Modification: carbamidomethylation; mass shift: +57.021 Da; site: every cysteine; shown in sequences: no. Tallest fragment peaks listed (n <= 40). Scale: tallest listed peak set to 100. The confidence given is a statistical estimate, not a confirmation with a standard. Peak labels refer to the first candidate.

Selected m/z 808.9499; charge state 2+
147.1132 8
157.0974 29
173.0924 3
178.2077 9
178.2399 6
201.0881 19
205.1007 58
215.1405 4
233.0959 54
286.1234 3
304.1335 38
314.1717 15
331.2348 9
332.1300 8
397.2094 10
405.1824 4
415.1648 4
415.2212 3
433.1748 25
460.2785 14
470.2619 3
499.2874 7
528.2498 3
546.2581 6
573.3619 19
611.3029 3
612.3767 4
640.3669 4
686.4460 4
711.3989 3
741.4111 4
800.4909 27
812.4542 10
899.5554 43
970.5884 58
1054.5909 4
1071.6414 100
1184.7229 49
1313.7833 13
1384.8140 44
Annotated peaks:
- 147.1132: y1
- 173.0924: int. TA
- 201.0881: int. AE
- 205.1007: a2
- 215.1405: int. LT
- 233.0959: b2
- 286.1234: b3-H2O
- 304.1335: b3
- 314.1717: int. AEL
- 331.2348: y3
- 332.1300: int. MAE
- 405.1824: a4
- 415.1648: b4-H2O
- 415.2212: int. AELT
- 433.1748: b4
- 460.2785: y4
- 470.2619: int. NILE
- 528.2498: b5-H2O
- 546.2581: b5
- 573.3619: y5
- 686.4460: y6
- 800.4909: y7
- 899.5554: y8
- 970.5884: y9
- 1071.6414: y10
- 1184.7229: y11
- 1313.7833: y12
- 1384.8140: y13
Potential peptides:
- TMAELTAVNILEALK 0.99
Molecular formula: C71H125N17O23S
Theoretical neutral mass: 1615.8855 Da
Mass error: -0.2 ppm
Share of listed intensity explained: 87%
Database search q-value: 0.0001

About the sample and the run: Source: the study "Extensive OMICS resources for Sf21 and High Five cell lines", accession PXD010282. Species in the dataset: Spodoptera frugiperda and Trichoplusia ni. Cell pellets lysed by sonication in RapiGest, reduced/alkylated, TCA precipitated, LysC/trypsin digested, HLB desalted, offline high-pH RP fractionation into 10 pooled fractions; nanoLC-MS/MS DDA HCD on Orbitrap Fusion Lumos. The sample: strain: High Five; material: cells; extract: tryptic peptides, high pH reversed-phase prefractionated; method: MaxQuant Andromeda peak list, HCD FTMS. Peptides were produced with trypsin as the protease. Charge deconvolution was applied to those fragments whose charge was readable.